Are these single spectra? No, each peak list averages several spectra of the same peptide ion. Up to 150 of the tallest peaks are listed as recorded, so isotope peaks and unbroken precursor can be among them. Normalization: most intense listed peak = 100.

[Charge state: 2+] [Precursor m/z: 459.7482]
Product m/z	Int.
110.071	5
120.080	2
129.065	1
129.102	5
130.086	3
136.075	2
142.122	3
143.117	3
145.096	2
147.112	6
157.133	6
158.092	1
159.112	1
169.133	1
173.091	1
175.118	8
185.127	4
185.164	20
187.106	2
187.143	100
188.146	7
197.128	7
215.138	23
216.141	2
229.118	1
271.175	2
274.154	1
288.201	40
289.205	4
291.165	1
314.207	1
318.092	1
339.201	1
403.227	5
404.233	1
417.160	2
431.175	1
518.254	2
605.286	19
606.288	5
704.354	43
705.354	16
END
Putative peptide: TIVSDDIR
Assignment confidence: 0.99
PTMs: none; Elemental formula: C38H67N11O15; Monoisotopic mass: 917.4818 Da; Bond coverage: 6 of 7; Protein's organism: Escherichia coli; Order not shown by the fragments: T1-I2
Peaks accounted for:
y1 175.118
y2 288.201
y3 403.227
y4 518.254
y5 605.286
y6 704.354
b2 215.138
b3 314.207
y1-NH3 158.092
y2-NH3 271.175
b2-H2O 197.128
a2 187.143
VS-CO internal 159.112
VS internal 187.106
DI internal 229.118
SDD internal 318.092
VSDD internal 417.160
SDDI internal 431.175
a2 13C 188.146
b2 13C 216.141
y2 13C 289.205
y3 13C 404.233
y5 13C 606.288
y6 13C 705.354

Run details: Sample species: Escherichia coli. The peptide ions were fragmented by HCD.